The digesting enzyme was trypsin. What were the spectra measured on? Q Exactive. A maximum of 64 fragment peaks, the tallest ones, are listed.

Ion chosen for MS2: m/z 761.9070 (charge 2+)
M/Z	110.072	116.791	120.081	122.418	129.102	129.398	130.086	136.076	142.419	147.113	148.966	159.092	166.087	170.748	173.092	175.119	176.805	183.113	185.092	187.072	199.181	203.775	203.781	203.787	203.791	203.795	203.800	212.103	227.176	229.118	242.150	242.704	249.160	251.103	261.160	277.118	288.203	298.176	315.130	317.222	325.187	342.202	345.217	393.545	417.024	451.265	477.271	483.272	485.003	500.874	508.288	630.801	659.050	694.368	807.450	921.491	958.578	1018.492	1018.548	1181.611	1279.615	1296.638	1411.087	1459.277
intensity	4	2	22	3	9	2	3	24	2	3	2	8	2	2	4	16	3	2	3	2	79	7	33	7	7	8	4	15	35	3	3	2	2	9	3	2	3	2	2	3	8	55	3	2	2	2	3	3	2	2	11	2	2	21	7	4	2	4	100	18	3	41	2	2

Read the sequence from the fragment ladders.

Precursor at m/z 761.9070 and 2+, hence neutral mass 1521.799 Da.

y-ion series, C-terminus onward, starting at 19.018 (water plus a proton):
y1 175.119: +156.101 = R
y2 288.203: +113.084 = L/I
y3 451.265: +163.062 = Y
y4 508.288: +57.023 = G
y5 694.368: +186.080 = W
y6 807.450: +113.082 = L/I
y7 921.491: +114.041 = N
y8 1018.548: +97.057 = P
y9 1181.611: +163.063 = Y
y10 1296.638: +115.027 = D
What remains between the final y ion and the whole peptide (MH+)? 226.17 = maybe L/I + L/I

We read the b series from the N-terminus, starting from a proton (1.007):
b2 227.176: +226.169 = maybe L/I + L/I
b3 342.202: +115.026 = D

Together the steps give <gap 226.169>DYPNLWGYLR, with each open stretch written as its mass. Each L may be isoleucine.

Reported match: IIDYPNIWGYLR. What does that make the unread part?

The gap of 226.169 is II, calculated 226.168.
Total: 1521.798 Da calculated, 1521.799 Da from the precursor.

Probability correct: 99%
Fragment assignments: immonium Y = 136.08, immonium W = 159.09, y1 = 175.12, a2 = 199.18, internal PN = 212.10, b2 = 227.18, internal ID = 229.12, y2 = 288.20, internal PNI = 325.19, b3 = 342.20, y3 = 451.27, y4 = 508.29, y5 = 694.37, y6 = 807.45, y7 = 921.49, y8 = 1018.55, y9 = 1181.61, y10-NH3 = 1279.62, y10 = 1296.64